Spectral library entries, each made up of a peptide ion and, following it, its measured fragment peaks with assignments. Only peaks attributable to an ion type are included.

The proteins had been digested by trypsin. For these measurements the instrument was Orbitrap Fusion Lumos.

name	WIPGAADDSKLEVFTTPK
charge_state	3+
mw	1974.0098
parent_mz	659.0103
m/z,rel. int.,assignment
120.08,4.9,imm F
127.09,1.6,PG-CO internal
129.10,9.8,y1-H2O+
130.09,1.2,y1-NH3+
147.11,3.9,y1+
155.08,7.4,PG internal
159.09,8.9,imm W
215.14,1.6,LE-CO internal
216.13,2.2,SK internal
226.12,9.1,PGA internal
226.15,5.2,y2-H2O+
243.13,2.7,LE internal
244.17,37.2,y2+
272.18,76.5,a2+
297.16,5.9,PGAA internal
300.17,8.5,b2+
302.10,1.3,ADD internal
345.21,6.5,y3+
412.18,9.5,PGAAD internal
446.26,4.5,y4+
527.21,10.6,PGAADD internal
593.33,8.6,y5+
632.84,1.6,y11++
692.40,7.6,y6+
716.86,1.3,y13-H2O++
761.40,4.3,y14++
781.39,1.1,y15-NH3++
821.44,13.8,y7+
934.52,14.6,y8+
1062.61,3.5,y9+
1149.65,8.1,y10+
1264.67,3.0,y11+
1379.70,8.0,y12+
1450.73,8.1,y13+
1578.80,25.1,y15+
1657.84,6.9,y16-H2O+
1675.85,100.0,y16+
$$$$
Confidence: confident

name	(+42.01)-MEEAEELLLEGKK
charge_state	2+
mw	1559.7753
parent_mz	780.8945
m/z,rel. int.,assignment
102.05,48.0,imm E
104.05,19.5,imm M
129.10,30.4,y1-H2O+
130.09,8.7,y1-NH3+
146.06,46.9,a1+
147.11,19.3,y1+
173.09,6.7,EA-CO internal
174.06,74.4,b1+
183.08,2.7,EA-H2O internal
186.12,22.6,GK internal
199.18,3.5,LL-CO internal
201.09,20.8,EA internal
227.17,5.6,LL internal
231.10,16.8,EE-CO internal
241.08,24.4,EE-H2O internal
243.13,7.1,EL internal
259.09,100.0,EE internal
275.21,8.6,y2+
297.15,7.2,EGK-H2O internal
303.10,77.3,b2+
312.12,20.5,EEA-H2O internal
315.17,7.0,EGK internal
330.13,33.8,EEA internal
332.23,46.7,y3+
356.22,8.3,ELL internal
372.18,10.6,EEL internal
404.15,4.3,a3+
413.24,3.9,LLEG internal
414.13,4.7,b3-H2O+
432.14,78.6,b3+
443.26,9.5,y4-H2O+
459.17,12.3,EEAE internal
461.27,48.0,y4+
485.17,3.5,b4-H2O+
485.26,6.2,EELL internal
503.18,43.1,b4+
565.33,6.4,y10++
574.36,56.1,y5+
629.85,5.5,y11++
632.22,25.3,b5+
687.44,56.5,y6+
694.37,9.6,y12++
761.26,25.6,b6+
772.39,4.8,p-NH3++
800.52,62.9,y7+
874.35,8.7,b7+
911.55,8.9,y8-H2O+
929.56,75.4,y8+
1040.60,13.6,y9-H2O+
1058.61,92.3,y9+
1129.64,96.7,y10+
1240.67,11.6,y11-H2O+
1258.69,29.7,y11+
1369.72,13.1,y12-H2O+
$$$$
Confidence: confident

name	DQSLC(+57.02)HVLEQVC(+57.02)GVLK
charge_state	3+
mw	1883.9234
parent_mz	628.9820
m/z,rel. int.,assignment
101.07,6.1,imm Q
102.05,4.2,imm E
110.07,13.7,imm H
129.10,11.0,y1-H2O+
130.09,9.2,y1-NH3+
133.04,16.0,imm C(cam)
147.11,20.1,y1+
209.14,5.7,HV-CO internal
216.10,5.7,a2+
218.06,4.0,C(+57.02)G internal
226.08,12.5,b2-H2O+
227.07,32.2,b2-NH3+
237.13,7.3,HV internal
242.19,2.9,y2-H2O+
244.09,57.1,b2+
260.20,32.4,y2+
270.10,4.9,C(+57.02)H-CO internal
298.10,16.8,C(+57.02)H internal
313.11,8.9,b3-H2O+
317.13,22.2,VC(+57.02)G internal
331.12,7.2,b3+
361.15,7.6,SLC(+57.02) internal
397.17,13.8,C(+57.02)HV internal
411.18,5.1,LC(+57.02)H internal
416.29,22.1,y4+
430.21,3.4,C(+57.02)GVL internal
498.21,24.4,SLC(+57.02)H internal
510.25,9.3,LC(+57.02)HV internal
559.29,3.5,y5-NH3+
576.32,55.6,y5+
675.39,37.8,y6+
712.86,5.2,y12-NH3++
723.29,3.0,b6-H2O+
724.27,3.4,b6-NH3+
741.30,12.6,b6+
769.39,3.6,y13-NH3++
786.41,19.9,y7-NH3+
803.44,30.0,y7+
812.91,6.3,y14-NH3++
840.37,18.8,b7+
914.48,7.6,y8-H2O+
915.46,6.1,y8-NH3+
932.48,52.5,y8+
953.46,5.6,b8+
1045.57,71.2,y9+
1082.49,6.4,b9+
1144.64,30.5,y10+
1192.55,27.5,b10-H2O+
1281.70,41.9,y11+
1441.72,39.4,y12+
1554.81,12.2,y13+
1641.84,100.0,y14+
1752.88,15.4,y15-NH3+
$$$$
Confidence: confident

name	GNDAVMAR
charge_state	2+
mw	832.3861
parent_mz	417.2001
m/z,rel. int.,assignment
104.05,2.7,imm M
112.09,2.8,imm R-NH3
144.08,3.2,a2+
155.04,25.2,b2-NH3+
158.09,9.6,y1-NH3+
159.08,10.6,DA-CO internal
172.07,33.6,b2+
175.09,4.1,MA-CO internal
175.12,57.6,y1+
187.07,7.8,DA internal
203.08,6.0,MA internal
203.12,4.7,VM-CO internal
229.13,18.2,y2-NH3+
230.08,6.8,ND internal
231.12,4.2,VM internal
238.64,2.1,y4++
246.16,20.5,y2+
270.07,28.4,b3-NH3+
286.14,7.1,DAV internal
287.10,32.6,b3+
341.11,16.9,b4-NH3+
358.13,2.5,b4+
360.17,15.9,y3-NH3+
377.20,100.0,y3+
459.23,3.0,y4-NH3+
476.26,97.1,y4+
547.30,64.0,y5+
662.33,67.0,y6+
$$$$
Confidence: confident